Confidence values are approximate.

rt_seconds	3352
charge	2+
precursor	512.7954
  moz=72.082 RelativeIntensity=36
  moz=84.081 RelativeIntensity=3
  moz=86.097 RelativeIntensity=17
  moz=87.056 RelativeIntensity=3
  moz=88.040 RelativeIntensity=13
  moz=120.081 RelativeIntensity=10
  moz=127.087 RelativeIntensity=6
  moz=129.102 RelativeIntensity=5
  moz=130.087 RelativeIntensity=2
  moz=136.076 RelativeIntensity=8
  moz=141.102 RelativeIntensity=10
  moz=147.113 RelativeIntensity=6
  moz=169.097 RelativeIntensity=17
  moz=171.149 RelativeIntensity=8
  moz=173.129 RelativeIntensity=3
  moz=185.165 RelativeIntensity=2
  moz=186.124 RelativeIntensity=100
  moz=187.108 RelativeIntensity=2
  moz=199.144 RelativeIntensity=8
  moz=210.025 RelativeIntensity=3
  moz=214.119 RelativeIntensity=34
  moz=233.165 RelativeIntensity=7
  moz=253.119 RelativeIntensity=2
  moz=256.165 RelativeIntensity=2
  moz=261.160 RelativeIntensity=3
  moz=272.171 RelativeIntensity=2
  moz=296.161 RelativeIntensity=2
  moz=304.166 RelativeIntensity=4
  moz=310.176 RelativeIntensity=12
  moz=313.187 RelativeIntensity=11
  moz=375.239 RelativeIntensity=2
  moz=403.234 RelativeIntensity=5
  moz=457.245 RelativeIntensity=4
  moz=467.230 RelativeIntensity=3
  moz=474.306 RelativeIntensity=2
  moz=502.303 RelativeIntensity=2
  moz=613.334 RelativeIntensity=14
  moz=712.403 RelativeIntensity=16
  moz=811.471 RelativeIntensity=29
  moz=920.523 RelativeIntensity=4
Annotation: 147.113 is y1 +K; 310.176 is y2 +Y; 457.245 is y3 +F; 613.334 is y5 +VG; 712.403 is y6 +V; 811.471 is y7 +V; 214.119 is b2 +NV; 313.187 is b3 +V; 129.102 is y1-H2O; 130.087 is y1-NH3; 296.161 is b3-NH3; 87.056 is a1; 186.124 is a2; 171.149 is internal VV-CO; 199.144 is internal VV; 256.165 is internal VVG; 304.166 is internal VGF; 403.234 is internal VVGF; 467.230 is internal VGFY; 72.082 is imm. V; 84.081 is imm. K-NH3; 120.081 is imm. F; 136.076 is imm. Y
Possible identities:
#1 NVVVVGFYK - 0.99
Formula: C50H77N11O12 | Calculated monoisotopic mass: 1023.5753 Da | Mass error: +0.9 ppm | Backbone bonds with an ion: 6 of 8 | Species: Porites lobata | Observed mass: 1023.576 Da | Order taken from the database: N1-V2, V5-G6

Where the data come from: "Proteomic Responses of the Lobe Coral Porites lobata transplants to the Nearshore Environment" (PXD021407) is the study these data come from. Sample source (organism): Porites lobata. Recorded for this sample: material: coral fragment; extract: host S9 post-mitochondrial protein fraction, tryptic digest. Proteins were subjected to digestion with trypsin. Instrument: Q Exactive (fragmentation by HCD).